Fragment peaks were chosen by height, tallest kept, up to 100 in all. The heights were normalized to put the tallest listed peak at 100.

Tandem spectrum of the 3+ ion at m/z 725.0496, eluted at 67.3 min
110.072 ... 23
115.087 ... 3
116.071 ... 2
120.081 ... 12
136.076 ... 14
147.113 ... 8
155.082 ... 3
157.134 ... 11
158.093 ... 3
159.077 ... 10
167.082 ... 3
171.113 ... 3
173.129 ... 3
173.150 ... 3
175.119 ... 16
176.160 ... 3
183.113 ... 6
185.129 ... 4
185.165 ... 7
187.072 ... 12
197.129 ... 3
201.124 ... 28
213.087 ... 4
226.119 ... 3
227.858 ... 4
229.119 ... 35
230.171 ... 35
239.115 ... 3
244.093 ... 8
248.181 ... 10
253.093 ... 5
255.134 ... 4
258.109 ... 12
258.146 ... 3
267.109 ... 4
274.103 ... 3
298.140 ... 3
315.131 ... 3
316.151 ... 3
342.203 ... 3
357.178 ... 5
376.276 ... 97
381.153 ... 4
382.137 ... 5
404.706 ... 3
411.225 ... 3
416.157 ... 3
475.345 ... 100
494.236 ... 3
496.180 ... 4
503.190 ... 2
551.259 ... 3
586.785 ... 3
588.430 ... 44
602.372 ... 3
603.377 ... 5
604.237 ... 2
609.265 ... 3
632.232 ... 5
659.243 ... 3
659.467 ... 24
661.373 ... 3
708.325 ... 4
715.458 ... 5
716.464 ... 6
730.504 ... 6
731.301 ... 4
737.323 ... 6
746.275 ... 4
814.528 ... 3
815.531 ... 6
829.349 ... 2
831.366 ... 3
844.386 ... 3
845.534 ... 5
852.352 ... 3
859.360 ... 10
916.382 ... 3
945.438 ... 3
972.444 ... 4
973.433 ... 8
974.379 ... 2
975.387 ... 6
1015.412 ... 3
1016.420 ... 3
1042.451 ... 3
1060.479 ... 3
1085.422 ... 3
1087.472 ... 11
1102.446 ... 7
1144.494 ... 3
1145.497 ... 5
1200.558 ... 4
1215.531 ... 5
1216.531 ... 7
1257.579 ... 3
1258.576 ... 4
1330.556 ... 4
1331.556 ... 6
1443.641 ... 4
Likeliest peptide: IDLSYDHENLGADAALVK(tmt) (prob. 0.99)
Modifications: a TMT 6/10/11-plex tag on K18
Molecular formula: C93[13C]4H154N23[15N]O32
Calculated mass: 2172.1266 Da
Mass error: +0.2 ppm
Explained intensity: 68%
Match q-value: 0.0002
Observed mass: 2172.127 Da
Order not fixed by the main ion series: I1-D2, S4-H7
Peak labels:
110.072  H immonium
136.076  Y immonium
157.134  int(AL-CO)
159.077  int(AD-CO)
171.113  int(LG)
185.129  int(AL)
187.072  int(AD)
201.124  a2
229.119  b2
230.171  whole tag
239.115  int(HE-CO)
244.093  int(EN)
253.093  int(DH)
258.109  int(ADA)
267.109  int(HE)
298.140  int(DLS-H2O)
315.131  int(GADA)
316.151  int(DLS)
342.203  b3
357.178  int(ENL)
376.276  y1
381.153  int(HEN)
382.137  int(DHE)
411.225  b4-H2O
416.157  int(YDH)
475.345  y2
494.236  int(HENL)
496.180  int(DHEN)
503.190  int(SYDH)
588.430  y3
659.467  y4
730.504  y5
844.386  b7
845.534  y6
945.438  a8
973.433  b8
1087.472  b9
1200.558  b10
1257.579  b11
1258.576  b11 isotope
1443.641  b13

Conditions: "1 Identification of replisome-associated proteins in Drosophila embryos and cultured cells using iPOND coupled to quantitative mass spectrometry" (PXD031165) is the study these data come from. Species of origin: Drosophila melanogaster. Sample details: extract: iPOND streptavidin pull-down of EdU-labelled nascent chromatin; multiplexed conditions: EdU pulse and thymidine chase replicates. The protease used was trypsin. The method of fragmentation was HCD.